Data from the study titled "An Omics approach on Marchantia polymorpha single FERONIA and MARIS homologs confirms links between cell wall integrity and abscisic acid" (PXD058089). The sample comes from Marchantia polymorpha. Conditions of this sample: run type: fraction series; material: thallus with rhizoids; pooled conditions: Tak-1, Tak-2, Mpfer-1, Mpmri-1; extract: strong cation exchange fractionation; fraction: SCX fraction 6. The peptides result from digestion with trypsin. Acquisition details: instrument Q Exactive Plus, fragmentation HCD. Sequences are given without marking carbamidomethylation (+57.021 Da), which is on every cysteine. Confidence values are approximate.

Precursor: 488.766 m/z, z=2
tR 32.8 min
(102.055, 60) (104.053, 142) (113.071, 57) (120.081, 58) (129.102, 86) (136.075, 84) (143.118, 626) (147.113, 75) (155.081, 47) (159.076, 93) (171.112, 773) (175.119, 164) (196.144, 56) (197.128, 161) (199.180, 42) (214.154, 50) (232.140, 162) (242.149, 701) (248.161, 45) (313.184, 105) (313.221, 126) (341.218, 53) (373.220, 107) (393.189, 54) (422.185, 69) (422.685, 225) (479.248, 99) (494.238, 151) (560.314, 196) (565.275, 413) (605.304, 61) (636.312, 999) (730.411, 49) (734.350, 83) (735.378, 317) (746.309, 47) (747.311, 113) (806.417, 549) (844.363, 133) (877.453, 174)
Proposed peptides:
* VAAVAATMSR 99%
Modified residues: none; Theoretical neutral mass: 975.5172 Da; Bonds covered: 8 of 9; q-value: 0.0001; Measured neutral mass: 975.517 Da
Marked peaks:
104.05	imm. M
143.12	a2
171.11	b2
175.12	y1
214.15	a3
242.15	b3
313.18	AAVA internal
313.22	a4
341.22	b4
393.19	y3
494.24	y4
565.28	y5
636.31	y6
735.38	y7
806.42	y8
877.45	y9